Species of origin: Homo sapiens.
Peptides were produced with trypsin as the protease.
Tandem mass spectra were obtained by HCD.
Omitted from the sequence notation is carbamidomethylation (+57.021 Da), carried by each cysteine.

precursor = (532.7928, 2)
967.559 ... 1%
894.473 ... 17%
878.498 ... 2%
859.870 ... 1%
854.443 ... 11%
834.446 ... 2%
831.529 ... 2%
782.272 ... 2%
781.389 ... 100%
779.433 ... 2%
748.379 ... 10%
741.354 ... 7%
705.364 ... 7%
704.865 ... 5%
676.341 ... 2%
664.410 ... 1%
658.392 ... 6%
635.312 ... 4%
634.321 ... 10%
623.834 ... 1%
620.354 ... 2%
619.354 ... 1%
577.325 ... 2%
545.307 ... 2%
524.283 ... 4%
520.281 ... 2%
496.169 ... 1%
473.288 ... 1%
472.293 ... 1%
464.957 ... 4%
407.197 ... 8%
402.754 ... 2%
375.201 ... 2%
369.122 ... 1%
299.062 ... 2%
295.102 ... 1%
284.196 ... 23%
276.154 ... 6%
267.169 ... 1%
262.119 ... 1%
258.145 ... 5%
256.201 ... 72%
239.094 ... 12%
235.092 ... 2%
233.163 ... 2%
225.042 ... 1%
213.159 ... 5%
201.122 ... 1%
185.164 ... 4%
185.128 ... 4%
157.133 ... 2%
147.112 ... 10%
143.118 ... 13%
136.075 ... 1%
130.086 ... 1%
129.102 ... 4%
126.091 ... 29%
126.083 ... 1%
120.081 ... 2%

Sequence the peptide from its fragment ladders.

Converting the precursor at m/z 532.7928 (2+) to neutral mass gives 1063.571 Da.

The y series goes from the C-terminus, and its starting value is water plus a proton (19.018):
y1 147.112: +128.094 = K
y2 276.154: +129.042 = E
y3 407.197: +131.043 = M
y4 520.281: +113.084 = L/I
y5 634.321: +114.040 = N
y6 781.389: +147.068 = F
y7 894.473: +113.084 = L/I
Last y ion to whole peptide (MH+): 170.11 = a gap that may be A + V, or G + L/I (this step gives no order)

b series read N-terminus first; origin at a proton (1.007):
b(n) 284.196: +283.189 = a gap, not read here
b(n) 545.307: +261.111 = a gap that may be F + N (this step gives no order)
b(n) 658.392: +113.085 = L/I
From the last b ion to the whole peptide (MH+, less water): 388.18 = a gap, not read here

From these steps alone: (170.11 Da)LFNLMEK. L is written for L/I.

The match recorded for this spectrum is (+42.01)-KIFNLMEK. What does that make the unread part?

Gap 170.11 -> (+42.01)-K (170.106)
Peptide mass: 1063.574 Da (calculated).

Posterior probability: 0.98
Assignments:
y6	781.389
a2	256.201
b2	284.196
y7	894.473
a1	143.118
y5	634.321
y1	147.112
y3	407.197
b5	658.392
y2	276.154
y2-H2O	258.145
parent-NH3++	524.283
y1-H2O	129.102
immonium F	120.081
y4	520.281
internal IFN	375.201
b4	545.307
internal FN	262.119
b2-NH3	267.169
y1-NH3	130.086